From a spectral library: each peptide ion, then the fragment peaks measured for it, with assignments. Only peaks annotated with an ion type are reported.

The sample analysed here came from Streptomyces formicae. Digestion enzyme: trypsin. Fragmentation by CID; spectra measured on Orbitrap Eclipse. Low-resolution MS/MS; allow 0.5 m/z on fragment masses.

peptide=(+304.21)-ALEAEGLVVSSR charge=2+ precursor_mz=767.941
376.19	42	b1
489.36	27	b2
547.27	46	y5
618.42	75	b3
717.38	100	y7
759.03	65	prec-H2O 2+
818.48	69	b5
846.45	25	y8
875.50	37	b6
917.56	89	y9
988.48	58	b7
1046.53	47	y10
1087.61	22	b8
1159.63	90	y11
1186.67	41	b9
Match probability: 0.99

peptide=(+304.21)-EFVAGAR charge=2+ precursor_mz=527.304
175.10	18	y1
286.14	17	y3-NH3
434.26	42	b1
518.41	100	prec-H2O 2+
553.28	29	a2
581.38	13	b2
620.31	66	y6
652.48	19	a3
680.42	45	b3
751.45	40	b4
790.46	25	b5-H2O
808.48	31	b5
879.55	59	b6
Match probability: 0.99

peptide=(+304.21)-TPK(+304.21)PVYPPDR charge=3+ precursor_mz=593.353
175.10	11	y1
406.23	36	b1
467.23	16	y4-NH3
468.40	67	b3 2+
484.25	29	y4
566.34	26	b5 2+
587.67	7	prec-H2O 3+
647.27	12	y5
647.93	100	b6 2+
686.91	78	y9 2+
802.43	92	b9 2+
825.42	11	y7-H2O
826.40	11	y7-NH3
843.44	26	y7
844.39	14	y7 iso1
Match probability: 0.99